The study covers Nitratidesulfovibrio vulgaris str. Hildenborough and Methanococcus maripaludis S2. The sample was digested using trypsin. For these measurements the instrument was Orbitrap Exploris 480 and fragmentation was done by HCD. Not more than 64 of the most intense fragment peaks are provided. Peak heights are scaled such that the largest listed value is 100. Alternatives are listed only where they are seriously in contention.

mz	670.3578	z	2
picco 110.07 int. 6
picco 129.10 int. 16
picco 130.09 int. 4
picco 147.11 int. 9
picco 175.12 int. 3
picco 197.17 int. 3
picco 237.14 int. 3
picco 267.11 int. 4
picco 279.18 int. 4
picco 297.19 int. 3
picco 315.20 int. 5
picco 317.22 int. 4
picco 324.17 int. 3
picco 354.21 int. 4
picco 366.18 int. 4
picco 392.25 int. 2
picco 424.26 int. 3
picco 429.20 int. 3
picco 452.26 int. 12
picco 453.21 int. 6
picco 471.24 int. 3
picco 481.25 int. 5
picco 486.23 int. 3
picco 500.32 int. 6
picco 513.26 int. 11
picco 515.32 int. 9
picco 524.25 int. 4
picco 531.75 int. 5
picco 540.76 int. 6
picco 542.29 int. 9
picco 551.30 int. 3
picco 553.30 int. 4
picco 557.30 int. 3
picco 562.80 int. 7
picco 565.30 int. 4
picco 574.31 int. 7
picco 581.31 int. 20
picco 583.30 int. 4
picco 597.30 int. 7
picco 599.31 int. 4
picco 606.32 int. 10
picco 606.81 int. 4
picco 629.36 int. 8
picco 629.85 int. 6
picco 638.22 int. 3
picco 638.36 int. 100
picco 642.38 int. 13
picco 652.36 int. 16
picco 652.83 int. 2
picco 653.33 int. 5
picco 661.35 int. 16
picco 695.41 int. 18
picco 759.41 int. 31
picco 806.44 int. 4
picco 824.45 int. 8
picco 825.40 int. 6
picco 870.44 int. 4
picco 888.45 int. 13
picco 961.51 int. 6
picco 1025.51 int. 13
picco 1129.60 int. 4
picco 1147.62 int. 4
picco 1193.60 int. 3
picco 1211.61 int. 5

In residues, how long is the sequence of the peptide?
Its length is 12 residues.

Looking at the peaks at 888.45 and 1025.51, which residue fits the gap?
Peak-to-peak difference 137.06; matches histidine (H), residue mass 137.06.

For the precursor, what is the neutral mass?
Result 1338.701 Da; calc: (m/z − 1.00728) × 2.

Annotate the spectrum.
147.11 is y_1 +K, 317.22 is y_3 +GI, 515.32 is y_5 +PT, 759.41 is y_7 +PM[Oxidation], 888.45 is y_8 +E, 1025.51 is y_9 +H, 513.26 is y_9(2+), 562.80 is y_10(2+) +V, 1211.61 is y_11 +S, 606.32 is y_11(2+), 315.20 is b_3 +KSV, 452.26 is b_4 +H, 581.31 is b_5 +E, 825.40 is b_7 +PM[Oxidation], 540.76 is b_10(2+) +PTG, 1193.60 is b_11 +I, 597.30 is b_11(2+), 129.10 is y_1-18, 130.09 is y_1-17, 695.41 is y_7-64, 824.45 is y_8-64, 870.44 is y_8-18, 961.51 is y_9-64, 1147.62 is y_11-64, 574.31 is y_11-64(2+), 297.19 is b_3-18, 453.21 is b_8-17(2+), 531.75 is b_10-18(2+), 1129.60 is b_11-64, 638.36 is prec-64(2+), 661.35 is prec-18(2+), 237.14 is int VH, 267.11 is int HE, 324.17 is int SVH, 366.18 is int VHE, 110.07 is Imm-H

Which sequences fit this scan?
* KSVHEPM[Oxidation]PTGIK - 0.99